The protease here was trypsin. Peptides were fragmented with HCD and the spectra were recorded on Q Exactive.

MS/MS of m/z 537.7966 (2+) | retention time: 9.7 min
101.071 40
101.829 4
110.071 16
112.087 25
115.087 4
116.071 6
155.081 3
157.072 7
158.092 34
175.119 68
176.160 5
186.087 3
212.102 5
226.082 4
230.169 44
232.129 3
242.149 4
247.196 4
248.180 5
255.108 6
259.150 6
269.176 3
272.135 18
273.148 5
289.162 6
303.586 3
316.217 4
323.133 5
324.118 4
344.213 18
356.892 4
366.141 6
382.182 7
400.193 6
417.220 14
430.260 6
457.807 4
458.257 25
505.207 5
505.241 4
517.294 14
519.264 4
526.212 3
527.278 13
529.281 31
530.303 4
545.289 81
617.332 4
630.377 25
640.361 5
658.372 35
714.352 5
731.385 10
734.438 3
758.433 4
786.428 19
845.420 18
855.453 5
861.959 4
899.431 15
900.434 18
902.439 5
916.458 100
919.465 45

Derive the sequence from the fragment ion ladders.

The uncharged mass of the precursor at m/z 537.7966 (2+) is 1073.579 Da.

y series, C-terminal residue first, counted from water plus a proton (19.018):
y1 175.119: +156.101 = R
y2 289.162: +114.043 = N
y3 417.220: +128.058 = Q
y4 530.303: +113.083 = L/I
y5 617.332: +87.029 = S
y6 731.385: +114.053 = N
Last y ion to MH+: 343.20 = N with the terminal +229.16

b-ion ladder, read starting at the N-terminus, from a single proton (1.007):
b1 344.213: +343.206 = N with the terminal +229.16
b2 458.257: +114.044 = N
b3 545.289: +87.032 = S
b4 658.372: +113.083 = L/I
b5 786.428: +128.056 = Q
Beyond the last b ion, up to the whole peptide (MH+, less water): 270.15 = maybe N + R; order not shown

Sequence matched: (tmt)-NNSIQNR (theoretical mass 1073.578 Da). The ladders do not distinguish L from I.

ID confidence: 0.99
Peak identities:
m/z 101.071: immonium Q
m/z 112.087: immonium R-NH3
m/z 158.092: y1-NH3
m/z 175.119: y1
m/z 230.169: intact tag
m/z 242.149: IQ internal
m/z 272.135: y2-NH3
m/z 289.162: y2
m/z 316.217: a1
m/z 344.213: b1
m/z 400.193: y3-NH3
m/z 417.220: y3
m/z 430.260: a2
m/z 458.257: b2
m/z 517.294: a3
m/z 527.278: b3-H2O
m/z 529.281: precursor-NH3^2+
m/z 530.303: y4
m/z 545.289: b3
m/z 617.332: y5
m/z 630.377: a4
m/z 640.361: b4-H2O
m/z 658.372: b4
m/z 714.352: y6-NH3
m/z 731.385: y6
m/z 758.433: a5
m/z 786.428: b5